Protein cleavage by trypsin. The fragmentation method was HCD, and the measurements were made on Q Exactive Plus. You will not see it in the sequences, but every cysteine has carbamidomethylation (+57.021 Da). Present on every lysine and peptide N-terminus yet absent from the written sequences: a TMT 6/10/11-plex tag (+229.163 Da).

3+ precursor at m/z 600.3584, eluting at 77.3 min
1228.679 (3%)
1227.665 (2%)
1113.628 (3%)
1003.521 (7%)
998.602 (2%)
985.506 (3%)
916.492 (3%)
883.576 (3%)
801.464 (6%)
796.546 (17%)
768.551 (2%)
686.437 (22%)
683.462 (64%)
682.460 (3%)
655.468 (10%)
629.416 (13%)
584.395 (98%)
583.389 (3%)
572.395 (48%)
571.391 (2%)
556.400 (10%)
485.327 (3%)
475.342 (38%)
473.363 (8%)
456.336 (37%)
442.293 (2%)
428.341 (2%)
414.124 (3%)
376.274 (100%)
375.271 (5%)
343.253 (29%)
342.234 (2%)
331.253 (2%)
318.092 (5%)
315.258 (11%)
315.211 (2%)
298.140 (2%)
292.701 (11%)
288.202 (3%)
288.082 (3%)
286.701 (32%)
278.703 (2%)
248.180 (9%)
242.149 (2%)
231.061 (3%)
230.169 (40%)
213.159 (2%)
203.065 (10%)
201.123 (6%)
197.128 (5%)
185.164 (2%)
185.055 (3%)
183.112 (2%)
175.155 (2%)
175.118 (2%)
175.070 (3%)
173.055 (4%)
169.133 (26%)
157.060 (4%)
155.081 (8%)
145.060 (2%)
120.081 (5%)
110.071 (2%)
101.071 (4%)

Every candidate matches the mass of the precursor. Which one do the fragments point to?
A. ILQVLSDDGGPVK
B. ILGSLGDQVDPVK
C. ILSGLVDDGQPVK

A fits best. Matched b and y ions per candidate: 19 for A, 7 for B and 7 for C.

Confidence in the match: 99%
Peak annotations:
- 376.274: y1
- 475.342: y2
- 572.395: y3
- 286.701: y3^2
- 629.416: y4
- 315.211: y4^2
- 686.437: y5
- 801.464: y6
- 916.492: y7
- 1003.521: y8
- 343.253: b1
- 456.336: b2
- 584.395: b3
- 683.462: b4
- 796.546: b5
- 883.576: b6
- 998.602: b7
- 1113.628: b8
- 1227.665: b10
- 985.506: y8-H2O
- 315.258: a1
- 428.341: a2
- 556.400: a3
- 655.468: a4
- 768.551: a5
- 145.060: int. DG-CO
- 155.081: int. GP
- 169.133: int. PV-CO
- 173.055: int. DG
- 175.070: int. SD-CO
- 183.112: int. LS-H2O
- 185.055: int. SD-H2O
- 185.164: int. VL-CO
- 197.128: int. PV
- 201.123: int. LS
- 203.065: int. SD
- 213.159: int. VL
- 231.061: int. DD
- 242.149: int. LQ
- 288.082: int. DDG
- 318.092: int. SDD
- 101.071: immonium Q
- 230.169: whole tag